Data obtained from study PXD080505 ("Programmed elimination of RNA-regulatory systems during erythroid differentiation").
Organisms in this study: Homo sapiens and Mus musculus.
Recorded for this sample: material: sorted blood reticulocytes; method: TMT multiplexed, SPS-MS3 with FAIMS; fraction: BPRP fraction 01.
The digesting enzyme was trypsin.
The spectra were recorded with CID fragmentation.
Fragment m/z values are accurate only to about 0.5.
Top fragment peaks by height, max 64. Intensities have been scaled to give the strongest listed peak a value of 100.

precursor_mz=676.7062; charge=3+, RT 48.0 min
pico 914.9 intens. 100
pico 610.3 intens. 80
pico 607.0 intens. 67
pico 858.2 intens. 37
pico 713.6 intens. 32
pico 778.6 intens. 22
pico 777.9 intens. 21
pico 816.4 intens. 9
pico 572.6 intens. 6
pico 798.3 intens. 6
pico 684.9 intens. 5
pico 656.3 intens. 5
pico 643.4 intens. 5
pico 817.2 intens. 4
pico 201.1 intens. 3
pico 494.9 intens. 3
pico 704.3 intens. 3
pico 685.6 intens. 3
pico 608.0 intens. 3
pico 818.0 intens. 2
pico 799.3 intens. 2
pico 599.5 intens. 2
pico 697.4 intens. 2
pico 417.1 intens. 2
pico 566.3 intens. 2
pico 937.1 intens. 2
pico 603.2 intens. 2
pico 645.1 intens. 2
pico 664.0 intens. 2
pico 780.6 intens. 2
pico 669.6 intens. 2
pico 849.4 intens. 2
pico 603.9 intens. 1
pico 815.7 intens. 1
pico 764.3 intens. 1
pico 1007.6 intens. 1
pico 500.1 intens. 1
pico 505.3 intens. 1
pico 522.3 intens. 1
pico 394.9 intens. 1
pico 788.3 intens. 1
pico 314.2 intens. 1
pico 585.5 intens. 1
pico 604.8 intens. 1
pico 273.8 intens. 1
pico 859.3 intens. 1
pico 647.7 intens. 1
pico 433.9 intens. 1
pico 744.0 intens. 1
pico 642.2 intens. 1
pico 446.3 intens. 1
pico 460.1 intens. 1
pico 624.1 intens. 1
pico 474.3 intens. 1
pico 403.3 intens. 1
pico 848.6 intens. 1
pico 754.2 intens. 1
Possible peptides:
1) TVLC[+57.0215]EGGVPQRPVIFVTR (firm, 99%)
PTMs: carbamidomethylation on C4
Molecular formula: C90H150N26O25S
Calculated monoisotopic mass: 2027.0986 Da
Error: -0.9 ppm
From protein: Apoptotic protease-activating factor 1 (Apaf1, O88879)
Location: 112-129
Taxon: Mus musculus
Stretches of unproven order: T1-V2, P9-R11, P12-R18
Ions assigned: 914.9 = y_16++, 610.3 = y_16+++, 607.0 = y_10++, 858.2 = y_15++, 713.6 = y_13++, 777.9 = y_14++, 816.4 = b_8, 572.6 = y_15+++, 798.3 = b_8-H2O, 684.9 = y_12++, 656.3 = y_11++, 201.1 = b_2, 799.3 = b_8-H2O 13C, 599.5 = b_11++